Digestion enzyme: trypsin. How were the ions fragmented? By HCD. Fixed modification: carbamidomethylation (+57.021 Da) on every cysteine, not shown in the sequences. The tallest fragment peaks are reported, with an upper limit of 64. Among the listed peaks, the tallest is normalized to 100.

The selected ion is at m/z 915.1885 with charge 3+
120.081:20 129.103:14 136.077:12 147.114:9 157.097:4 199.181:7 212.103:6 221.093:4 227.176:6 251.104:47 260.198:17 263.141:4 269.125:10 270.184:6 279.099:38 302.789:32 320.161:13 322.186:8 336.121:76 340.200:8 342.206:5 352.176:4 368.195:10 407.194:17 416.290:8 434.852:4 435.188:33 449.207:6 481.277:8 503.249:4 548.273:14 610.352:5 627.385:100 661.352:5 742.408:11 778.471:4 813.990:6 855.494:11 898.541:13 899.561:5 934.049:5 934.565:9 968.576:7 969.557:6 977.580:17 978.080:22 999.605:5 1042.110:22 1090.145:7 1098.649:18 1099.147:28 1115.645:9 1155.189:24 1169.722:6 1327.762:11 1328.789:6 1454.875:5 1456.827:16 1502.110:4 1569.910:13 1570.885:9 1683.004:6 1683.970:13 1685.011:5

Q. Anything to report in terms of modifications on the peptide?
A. No, none.

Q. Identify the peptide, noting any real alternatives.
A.
1) DYGVLLESAGIALRGLFIIDPNGVIK | 99%

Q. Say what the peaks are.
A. 147.114 y1, 260.198 y2, 416.290 y4, 627.385 y6, 742.408 y7, 855.494 y8, 968.576 y9, 1115.645 y10, 898.541 y17^2, 934.049 y18^2, 977.580 y19^2, 1042.110 y20^2, 1098.649 y21^2, 1155.189 y22^2, 279.099 b2, 336.121 b3, 435.188 b4, 548.273 b5, 661.352 b6, 129.103 y1-H2O, 610.352 y6-NH3, 1090.145 y21-NH3^2, 251.104 a2, 407.194 a4, 157.097 int GV, 199.181 int LL-CO, 212.103 int PN, 221.093 int YG, 227.176 int LL, 269.125 int PNG, 270.184 int GVL, 320.161 int YGV, 342.206 int IID, 368.195 int PNGV, 481.277 int PNGVI, 120.081 imm. F, 136.077 imm. Y, 978.080 y19^2+i, 1099.147 y21^2+i

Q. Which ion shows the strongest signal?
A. The ion at m/z 627.385 is y6, corresponding to the last 6 residues (PNGVIK), charge 1+.